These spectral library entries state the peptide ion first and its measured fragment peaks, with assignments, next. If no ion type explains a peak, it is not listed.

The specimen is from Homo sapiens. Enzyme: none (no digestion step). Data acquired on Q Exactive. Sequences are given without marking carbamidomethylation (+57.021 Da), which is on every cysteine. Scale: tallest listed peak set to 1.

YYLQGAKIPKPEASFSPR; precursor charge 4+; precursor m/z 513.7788
[
[120.081, 0.03] "F immonium"
[136.076, 1.00] "Y immonium"
[175.119, 0.01] "y1"
[199.108, 0.03] "int(PE-CO)"
[200.139, 0.01] "int(AK)"
[226.155, 0.12] "int(PK)"
[227.103, 0.05] "int(PE)"
[242.150, 0.06] "int(LQ)"
[249.160, 0.13] "int(YL-CO)"
[257.125, 0.01] "int(QGA)"
[257.161, 0.03] "int(GAK)"
[272.171, 0.02] "y2"
[277.155, 0.03] "int(YL)"
[298.140, 0.02] "int(PEA)"
[299.139, 0.29] "a2"
[327.135, 0.05] "b2"
[359.203, 0.05] "y3"
[370.246, 0.08] "int(GAKI)"
[385.219, 0.02] "int(QGAK)"
[405.213, 0.02] "int(YLQ)"
[506.273, 0.05] "y4"
[593.303, 0.08] "y5"
[630.347, 0.02] "y17^3+"
[664.342, 0.15] "y6"
[793.385, 0.09] "y7"
[797.941, 0.01] "y15-H2O^2+"
[872.430, 0.03] "y8-H2O"
[890.435, 0.61] "y8"
[1018.531, 0.05] "y9"
[1115.584, 0.39] "y10"
[1228.668, 0.06] "y11"
[1356.759, 0.04] "y12"
[1427.805, 0.02] "y13"
[1484.822, 0.32] "y14"
[1595.856, 0.38] "y15-NH3"
[1612.879, 0.23] "y15"
[1708.951, 0.03] "y16-NH3"
[1725.970, 0.54] "y16"
[1871.007, 0.03] "y17-H2O"
[1889.026, 0.41] "y17"
]
Conf.: 99%

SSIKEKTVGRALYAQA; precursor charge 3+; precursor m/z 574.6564
[
[136.076, 0.09] "Y immonium"
[147.077, 0.03] "a2"
[175.072, 0.03] "b2"
[200.103, 0.11] "y2-H2O"
[201.088, 0.16] "y2-NH3"
[207.114, 0.01] "int(YA-CO)"
[218.114, 0.03] "y2"
[235.108, 0.02] "int(YA)"
[270.146, 0.03] "b3-H2O"
[272.125, 0.04] "y3-NH3"
[416.250, 0.01] "b4"
[527.284, 0.02] "b5-H2O"
[708.402, 0.03] "b13-H2O^2+"
[931.495, 0.01] "y9-NH3"
[1157.669, 0.05] "b11"
[1242.755, 0.17] "a12"
[1270.751, 0.35] "b12"
[1405.814, 0.23] "a13"
[1416.800, 0.05] "b13-NH3"
[1433.813, 0.68] "b13"
[1476.857, 0.14] "a14"
[1486.840, 0.06] "b14-H2O"
[1504.853, 1.00] "b14"
[1632.912, 0.12] "b15"
]
Conf.: 99%

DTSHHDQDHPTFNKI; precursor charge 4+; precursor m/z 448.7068
[
[110.072, 1.00] "H immonium"
[120.081, 0.11] "F immonium"
[132.102, 0.19] "y1"
[189.087, 0.38] "a2"
[217.082, 0.09] "b2"
[260.196, 0.09] "y2"
[460.219, 0.06] "int(PTFN)"
[496.179, 0.15] "int(HDQD)"
[521.309, 0.10] "y4"
[588.317, 0.06] "int(PTFNK)"
[622.357, 0.12] "y5"
[702.386, 0.17] "y6-NH3"
[719.412, 0.57] "y6"
[936.347, 0.20] "b8"
[1045.411, 0.24] "a9"
[1073.408, 0.18] "b9"
[1351.648, 0.19] "y11"
[1532.612, 0.07] "b13"
[1557.718, 0.13] "y13-H2O"
[1575.732, 0.38] "y13"
[1660.718, 0.13] "b14"
[1676.772, 0.13] "y14"
]
Conf.: 99%